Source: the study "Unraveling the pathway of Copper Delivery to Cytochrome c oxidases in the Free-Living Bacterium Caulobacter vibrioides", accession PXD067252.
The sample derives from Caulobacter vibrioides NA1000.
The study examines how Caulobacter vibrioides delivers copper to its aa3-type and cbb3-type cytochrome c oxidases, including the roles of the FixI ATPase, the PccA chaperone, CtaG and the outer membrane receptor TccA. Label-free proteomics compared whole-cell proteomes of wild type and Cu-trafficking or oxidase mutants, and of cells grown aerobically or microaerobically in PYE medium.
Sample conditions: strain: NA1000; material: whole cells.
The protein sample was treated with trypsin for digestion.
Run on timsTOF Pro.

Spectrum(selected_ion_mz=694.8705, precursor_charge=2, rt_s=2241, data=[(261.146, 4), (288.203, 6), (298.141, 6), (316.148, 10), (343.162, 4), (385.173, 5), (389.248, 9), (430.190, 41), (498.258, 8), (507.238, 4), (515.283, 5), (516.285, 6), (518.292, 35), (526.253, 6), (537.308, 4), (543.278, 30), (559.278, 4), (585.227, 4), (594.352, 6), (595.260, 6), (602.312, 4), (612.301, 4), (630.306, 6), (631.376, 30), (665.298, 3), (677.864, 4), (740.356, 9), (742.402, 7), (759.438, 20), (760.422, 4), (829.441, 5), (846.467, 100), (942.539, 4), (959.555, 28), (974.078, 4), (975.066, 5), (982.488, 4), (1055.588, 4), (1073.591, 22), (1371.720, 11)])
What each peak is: 846.467 y7, 430.190 b4, 518.292 y4, 543.278 b5, 631.376 y5, 959.555 y8, 1073.591 y9, 759.438 y6, 316.148 b3, 389.248 y3, 740.356 b7-H2O, 742.402 y6-NH3, 298.141 b3-H2O, 288.203 y2, 526.253 b5-NH3, 630.306 b6, 515.283 a5, 829.441 y7-NH3, 942.539 y8-NH3, 612.301 b6-H2O, 1055.588 y9-H2O, 343.162 internal-DLN, 982.488 b9-H2O, 537.308 y9^2, 602.312 a6
Sequences that fit:
* SDLNLSQIETIR (confidence 0.99)
Modifications: none | Molecular formula: C58H101N17O22 | Theoretical neutral mass: 1387.7307 Da | Explained intensity: 84% | Residues whose order the peaks leave open: S1-L3, I11-R12